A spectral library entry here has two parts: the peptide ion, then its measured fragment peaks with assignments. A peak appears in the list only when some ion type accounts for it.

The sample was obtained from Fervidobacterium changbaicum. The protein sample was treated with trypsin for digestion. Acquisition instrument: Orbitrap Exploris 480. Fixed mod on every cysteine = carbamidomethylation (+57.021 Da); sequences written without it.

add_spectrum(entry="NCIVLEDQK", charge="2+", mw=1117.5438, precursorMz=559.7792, msms=[(129.102, 615, "y1-18"), (133.042, 268, "Imm-C(cam)"), (147.113, 240, "y1"), (247.084, 273, "a2"), (257.160, 272, "y2-18"), (258.143, 364, "y2-17"), (275.080, 987, "b2"), (275.170, 361, "y2"), (342.203, 97, "int(VLE)"), (360.167, 112, "a3"), (388.163, 404, "b3"), (390.195, 298, "y3"), (519.238, 390, "y4"), (632.321, 805, "y5"), (731.394, 1000, "y6"), (844.476, 693, "y7")])
Match probability: 0.99

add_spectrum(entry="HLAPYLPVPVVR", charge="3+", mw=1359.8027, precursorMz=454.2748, msms=[(136.076, 1000, "Imm-Y"), (175.119, 310, "y1"), (223.156, 104, "a2"), (235.656, 167, "y4(2+)"), (251.150, 292, "b2"), (322.188, 212, "b3"), (470.310, 962, "y4"), (569.384, 110, "y5"), (582.306, 416, "b5"), (666.433, 575, "y6"), (695.390, 320, "b6")])
Match probability: 0.99

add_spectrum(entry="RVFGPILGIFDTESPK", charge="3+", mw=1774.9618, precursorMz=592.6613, msms=[(120.081, 1000, "b2-17(2+)"), (129.102, 130, "y1-18"), (147.113, 83, "y1"), (244.166, 210, "y2"), (279.167, 78, "b5(2+)"), (331.197, 115, "y3"), (460.266, 317, "b4"), (561.290, 125, "y5"), (642.407, 300, "a6"), (670.407, 507, "b6"), (676.316, 247, "y6"), (755.491, 77, "a7"), (783.483, 89, "b7"), (823.383, 456, "y7"), (840.514, 439, "b8"), (993.485, 306, "y9")])
Match probability: 0.99

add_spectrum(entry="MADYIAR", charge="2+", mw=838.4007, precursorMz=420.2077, msms=[(136.076, 340, "Imm-Y"), (158.093, 88, "y1-17"), (175.090, 643, "a2"), (175.119, 474, "y1"), (203.084, 222, "b2"), (229.129, 111, "y2-17"), (246.156, 148, "y2"), (318.109, 119, "b3"), (342.215, 34, "y3-17"), (350.134, 110, "int(ADY)"), (359.239, 176, "y3"), (392.181, 47, "int(DYI)"), (505.273, 31, "y4-17"), (522.303, 674, "y4"), (619.318, 30, "y5-18"), (637.329, 1000, "y5"), (708.366, 937, "y6")])
Match probability: 0.99

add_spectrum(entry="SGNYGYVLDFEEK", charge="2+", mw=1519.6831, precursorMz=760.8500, msms=[(120.081, 391, "Imm-F"), (129.102, 349, "y1-18"), (136.076, 776, "Imm-Y"), (145.061, 398, "b2"), (147.113, 276, "y1"), (221.091, 126, "int(YG)"), (250.118, 265, "int(NY-28)"), (258.144, 181, "y2-18"), (259.104, 1000, "b3"), (263.102, 125, "int(DF)"), (276.157, 293, "y2"), (278.113, 120, "int(NY)"), (387.186, 201, "y3-18"), (405.204, 159, "y3"), (462.159, 161, "b5-17"), (552.270, 499, "y4"), (625.220, 151, "b6-17"), (667.285, 441, "y5"), (780.382, 561, "y6"), (879.442, 510, "y7"), (1042.504, 336, "y8"), (1099.522, 859, "y9"), (1262.610, 230, "y10")])
Match probability: 0.99

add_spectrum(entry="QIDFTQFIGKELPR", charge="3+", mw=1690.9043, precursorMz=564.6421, msms=[(120.081, 1000, "Imm-F"), (175.119, 136, "y1"), (214.154, 205, "a2"), (224.139, 46, "b2-18"), (225.123, 88, "b2-17"), (242.151, 57, "b2"), (272.173, 95, "y2"), (340.149, 62, "b3-17"), (350.210, 102, "y6(2+)"), (364.153, 48, "int(DFT)"), (377.184, 87, "int(FTQ)"), (385.257, 72, "y3"), (480.285, 109, "y8(2+)"), (514.297, 141, "y4"), (535.314, 56, "y9-18(2+)"), (535.805, 101, "y9-17(2+)"), (558.640, 107, "parent-18(3+)"), (558.974, 137, "parent-17(3+)"), (594.836, 201, "y10(2+)"), (642.395, 54, "y5"), (645.335, 54, "b11-18(2+)"), (699.414, 519, "y6"), (715.340, 114, "b6-18"), (716.876, 55, "y12-18(2+)"), (717.374, 67, "y12-17(2+)"), (725.884, 104, "y12(2+)"), (726.388, 131, "y12(2+) isotope"), (812.500, 280, "y7"), (862.406, 71, "b7-18"), (959.567, 224, "y8"), (1087.628, 64, "y9")])
Match probability: 0.99